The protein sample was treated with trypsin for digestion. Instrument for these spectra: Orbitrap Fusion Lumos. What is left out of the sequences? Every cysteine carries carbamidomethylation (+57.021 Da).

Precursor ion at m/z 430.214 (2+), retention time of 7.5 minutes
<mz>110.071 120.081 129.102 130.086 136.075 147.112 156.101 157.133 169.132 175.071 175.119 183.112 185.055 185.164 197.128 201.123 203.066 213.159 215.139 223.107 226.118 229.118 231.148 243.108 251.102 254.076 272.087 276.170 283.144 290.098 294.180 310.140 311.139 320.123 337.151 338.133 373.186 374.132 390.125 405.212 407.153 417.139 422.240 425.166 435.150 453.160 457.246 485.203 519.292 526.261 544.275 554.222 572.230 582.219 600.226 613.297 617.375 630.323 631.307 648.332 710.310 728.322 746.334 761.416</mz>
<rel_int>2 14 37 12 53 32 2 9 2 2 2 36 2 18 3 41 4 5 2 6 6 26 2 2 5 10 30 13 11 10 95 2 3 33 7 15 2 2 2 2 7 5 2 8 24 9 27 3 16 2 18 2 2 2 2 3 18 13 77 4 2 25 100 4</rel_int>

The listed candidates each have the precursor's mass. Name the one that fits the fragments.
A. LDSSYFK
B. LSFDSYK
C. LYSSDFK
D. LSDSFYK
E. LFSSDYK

The answer is LDSSYFK, option A. Matched b and y ion counts: 7 for A, 3 for B, 3 for C, 5 for D and 2 for E.

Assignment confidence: 99%
Annotation: F immonium (120.08), y1-H2O (129.10), y1-NH3 (130.09), Y immonium (136.08), y1 (147.11), SS internal (175.07), DS-H2O internal (185.06), a2 (201.12), DS internal (203.07), SY-CO internal (223.11), b2 (229.12), SY internal (251.10), DSS-H2O internal (272.09), y2-H2O (276.17), YF-CO internal (283.14), DSS internal (290.10), y2 (294.18), YF internal (311.14), SSY-H2O internal (320.12), SSY internal (338.13), DSSY internal (453.16), y3 (457.25), SSYF internal (485.20), y4-H2O (526.26), y4 (544.28), y5-H2O (613.30), y5 (631.31), y6-H2O (728.32), y6 (746.33)
Probably co-isolated: VLEPQFK [z=2] - b2 (213.16), y3 (422.24), y4 (519.29), y5 (648.33), y6 (761.42)